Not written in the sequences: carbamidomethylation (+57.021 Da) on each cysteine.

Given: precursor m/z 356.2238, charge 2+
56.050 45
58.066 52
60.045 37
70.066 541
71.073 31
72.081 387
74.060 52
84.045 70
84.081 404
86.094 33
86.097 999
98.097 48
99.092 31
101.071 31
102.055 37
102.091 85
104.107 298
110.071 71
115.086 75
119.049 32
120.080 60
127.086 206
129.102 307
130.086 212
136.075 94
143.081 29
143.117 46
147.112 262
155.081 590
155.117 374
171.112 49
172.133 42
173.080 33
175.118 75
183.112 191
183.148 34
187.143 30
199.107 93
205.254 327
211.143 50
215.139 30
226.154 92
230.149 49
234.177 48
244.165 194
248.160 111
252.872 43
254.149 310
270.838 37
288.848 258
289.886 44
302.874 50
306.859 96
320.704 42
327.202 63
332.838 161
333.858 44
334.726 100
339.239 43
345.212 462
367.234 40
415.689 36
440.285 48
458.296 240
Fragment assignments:
mz,ion
147.112,y1
248.160,y2
345.212,y3
458.296,y4
155.081,b2
254.149,b3
367.234,b4
129.102,y1-H2O
130.086,y1-NH3
230.149,y2-H2O
327.202,y3-H2O
440.285,y4-H2O
127.086,a2
226.154,a3
339.239,a4
171.112,PT-CO internal
183.148,LP-CO internal
199.107,PT internal
211.143,LP internal
70.066,immonium P
72.081,immonium V
74.060,immonium T
84.081,immonium K-NH3
86.097,immonium L/I
Proposed peptide: (+26.02)-AGVLPTK
Reliability: very likely
Mods: an acetaldehyde adduct on the N-terminus
Calculated monoisotopic mass: 710.4327 Da
Precursor mass error: +0.5 ppm
Share of listed intensity explained: 62%
Bonds covered: 5 of 6
From protein: Prostaglandin reductase-3 (Ptgr3, Q8BGC4)
Location: 286-292
Species: Mus musculus
Measured neutral mass: 710.433 Da

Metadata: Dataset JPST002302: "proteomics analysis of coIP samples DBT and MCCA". Sample origin: Mus musculus. Co-immunoprecipitation proteomics from mouse hearts to examine interaction partners of BCKDH complex component DBT and of MCCA in wild type versus mitolnc-deficient mice. Specific antibody pull-downs are compared with IgG control pull-downs, with three biological replicates per group, each analysed as several runs. Experimental condition: treatment: anti-MCCA antibody pull-down. The digesting enzyme was trypsin. Acquired on Q Exactive with HCD.